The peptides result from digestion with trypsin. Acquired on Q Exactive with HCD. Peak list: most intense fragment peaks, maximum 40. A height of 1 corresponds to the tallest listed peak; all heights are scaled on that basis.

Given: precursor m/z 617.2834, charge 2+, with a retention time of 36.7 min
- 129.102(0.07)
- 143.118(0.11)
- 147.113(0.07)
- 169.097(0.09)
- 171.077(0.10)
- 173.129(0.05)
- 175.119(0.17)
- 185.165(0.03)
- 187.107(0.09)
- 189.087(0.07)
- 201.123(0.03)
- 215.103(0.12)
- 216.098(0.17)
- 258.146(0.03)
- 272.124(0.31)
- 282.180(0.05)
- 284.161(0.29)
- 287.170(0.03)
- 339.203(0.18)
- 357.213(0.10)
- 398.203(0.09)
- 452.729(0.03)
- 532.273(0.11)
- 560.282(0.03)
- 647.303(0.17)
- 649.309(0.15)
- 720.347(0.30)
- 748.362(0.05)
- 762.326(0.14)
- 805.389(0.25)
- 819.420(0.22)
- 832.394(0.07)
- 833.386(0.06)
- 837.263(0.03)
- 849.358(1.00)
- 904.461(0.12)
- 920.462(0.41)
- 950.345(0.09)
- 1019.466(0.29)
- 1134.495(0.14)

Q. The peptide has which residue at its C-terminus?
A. Arginine, written R.

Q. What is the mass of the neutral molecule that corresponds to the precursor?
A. 1232.552 Da, obtained as 2 × (m/z − 1.00728).

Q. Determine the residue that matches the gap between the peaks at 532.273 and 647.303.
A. For a gap of 115.030, the match is aspartate (D), with residue mass 115.027.

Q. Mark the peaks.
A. 175.12 -> y1; 532.27 -> y4; 647.30 -> y5; 762.33 -> y6; 849.36 -> y7; 1019.47 -> y9; 1134.50 -> y10; 215.10 -> b2; 272.12 -> b3; 187.11 -> a2; 173.13 -> int. IS-CO; 201.12 -> int. IS; 258.15 -> int. GIS

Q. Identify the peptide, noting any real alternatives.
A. VDGISDDEIDR
Match probability: 99%

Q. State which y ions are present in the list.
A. y1, y4, y5, y6, y7, y9 and y10.

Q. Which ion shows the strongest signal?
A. Identity of m/z 849.358: y7 - the last 7 residues (SDDEIDR), charge 1+.

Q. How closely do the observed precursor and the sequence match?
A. The mass error is +0.1 ppm, as the calculated m/z is 617.2833.